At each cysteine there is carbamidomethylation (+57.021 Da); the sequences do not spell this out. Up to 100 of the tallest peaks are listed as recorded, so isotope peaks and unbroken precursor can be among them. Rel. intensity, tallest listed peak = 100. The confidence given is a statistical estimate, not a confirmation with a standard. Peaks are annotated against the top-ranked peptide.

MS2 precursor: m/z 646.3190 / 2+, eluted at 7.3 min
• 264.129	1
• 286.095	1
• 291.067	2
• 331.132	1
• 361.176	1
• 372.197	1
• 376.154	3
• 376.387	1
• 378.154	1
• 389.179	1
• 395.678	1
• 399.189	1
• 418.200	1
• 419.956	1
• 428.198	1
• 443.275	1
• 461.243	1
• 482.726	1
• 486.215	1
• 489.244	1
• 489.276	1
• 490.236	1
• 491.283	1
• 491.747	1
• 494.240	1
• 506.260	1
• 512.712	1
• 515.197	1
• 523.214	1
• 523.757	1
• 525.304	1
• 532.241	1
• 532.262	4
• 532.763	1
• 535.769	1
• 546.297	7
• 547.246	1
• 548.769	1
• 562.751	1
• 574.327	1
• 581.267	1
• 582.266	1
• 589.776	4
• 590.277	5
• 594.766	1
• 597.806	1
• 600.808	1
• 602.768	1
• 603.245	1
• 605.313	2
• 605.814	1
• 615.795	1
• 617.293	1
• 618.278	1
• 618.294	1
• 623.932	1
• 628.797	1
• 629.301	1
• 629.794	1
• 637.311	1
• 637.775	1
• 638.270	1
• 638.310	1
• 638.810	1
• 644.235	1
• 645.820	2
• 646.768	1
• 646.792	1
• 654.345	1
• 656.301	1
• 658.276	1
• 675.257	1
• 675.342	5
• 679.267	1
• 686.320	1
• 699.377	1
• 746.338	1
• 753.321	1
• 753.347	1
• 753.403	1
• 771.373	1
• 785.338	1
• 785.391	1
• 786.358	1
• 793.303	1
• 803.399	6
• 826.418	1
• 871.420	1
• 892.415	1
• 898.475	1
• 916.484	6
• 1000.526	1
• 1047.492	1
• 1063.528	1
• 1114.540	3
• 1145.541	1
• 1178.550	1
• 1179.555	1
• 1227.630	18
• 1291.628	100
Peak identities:
489.276: y4
546.297: y5 +G
675.342: y6 +E
803.399: y7 +Q
916.484: y8 +L
1063.528: y9 +M[+15.9949]
532.262: y9 2+
1178.550: y10 +D
589.776: y10 2+
376.154: b3 +IDM[+15.9949]
617.293: b5 +LQ
746.338: b6 +E
785.391: y7-H2O
898.475: y8-H2O
1114.540: y10-CH4SO
581.267: y10-NH3 2+
637.311: precursor-H2O 2+
1291.628: precursor
532.763: y9 2+ 13C
590.277: y10 2+ 13C
618.294: b5 13C
1179.555: y10 13C
Best hit: IDM[+15.9949]LQEGGERK (99%)
Intensity explained: 68%
Bonds covered: 7 of 10
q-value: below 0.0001
Source protein: Vacuolar protein sorting-associated protein 21 (VPS21, P36017)
Residues: 122-132
Neutral mass: 1290.623 Da
Order taken from the database: G8-K11

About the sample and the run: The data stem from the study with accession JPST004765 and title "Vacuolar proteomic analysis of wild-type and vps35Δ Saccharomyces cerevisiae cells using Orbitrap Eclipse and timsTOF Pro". In terms of species, the sample is from Saccharomyces cerevisiae. Sample conditions: strain: BY4741; material: isolated vacuoles; genotype: wild type; time: stationary phase. The protein sample was treated with trypsin for digestion.